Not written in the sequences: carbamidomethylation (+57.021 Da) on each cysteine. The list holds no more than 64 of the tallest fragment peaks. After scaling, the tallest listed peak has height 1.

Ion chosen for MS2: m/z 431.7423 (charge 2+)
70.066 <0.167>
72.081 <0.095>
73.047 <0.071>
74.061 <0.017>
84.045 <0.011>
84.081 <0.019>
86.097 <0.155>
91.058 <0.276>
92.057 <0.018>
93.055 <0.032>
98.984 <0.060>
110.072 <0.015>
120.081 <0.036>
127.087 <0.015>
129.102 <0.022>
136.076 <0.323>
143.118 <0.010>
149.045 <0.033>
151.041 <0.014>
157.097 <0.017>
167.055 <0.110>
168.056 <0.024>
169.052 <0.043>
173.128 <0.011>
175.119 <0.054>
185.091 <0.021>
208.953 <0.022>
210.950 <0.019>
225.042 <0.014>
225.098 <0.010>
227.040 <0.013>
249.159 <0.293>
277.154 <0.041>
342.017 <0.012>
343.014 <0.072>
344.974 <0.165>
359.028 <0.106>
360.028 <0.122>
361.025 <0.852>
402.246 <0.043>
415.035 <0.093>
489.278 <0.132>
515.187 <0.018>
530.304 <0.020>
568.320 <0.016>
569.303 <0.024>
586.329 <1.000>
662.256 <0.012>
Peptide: YLPSLNR (0.95)
Precursor error: -0.9 ppm | Share of listed intensity explained: 48% | Bond coverage: 4 of 6 | Species: Pseudomonas aeruginosa
What each peak is: {"70.066": "immonium P", "86.097": "immonium L/I", "136.076": "immonium Y", "157.097": "int(PS-CO)", "175.119": "y1", "185.091": "int(PS)", "249.159": "a2", "277.154": "b2", "402.246": "y3", "489.278": "y4", "568.320": "y5-H2O", "569.303": "y5-NH3", "586.329": "y5"}

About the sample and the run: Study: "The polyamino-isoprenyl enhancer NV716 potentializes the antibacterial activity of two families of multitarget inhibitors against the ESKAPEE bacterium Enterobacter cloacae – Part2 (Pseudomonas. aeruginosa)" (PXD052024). Origin (species): Pseudomonas aeruginosa BWHPSA046. Conditions of this sample: strain: PAO1; material: total cell lysate; extract: streptavidin enrichment of desthiobiotin-clicked proteins. The protease here was trypsin. Run on Q Exactive Plus. Fragment m/z values are singly charged equivalents where a charge could be assigned, and as recorded otherwise.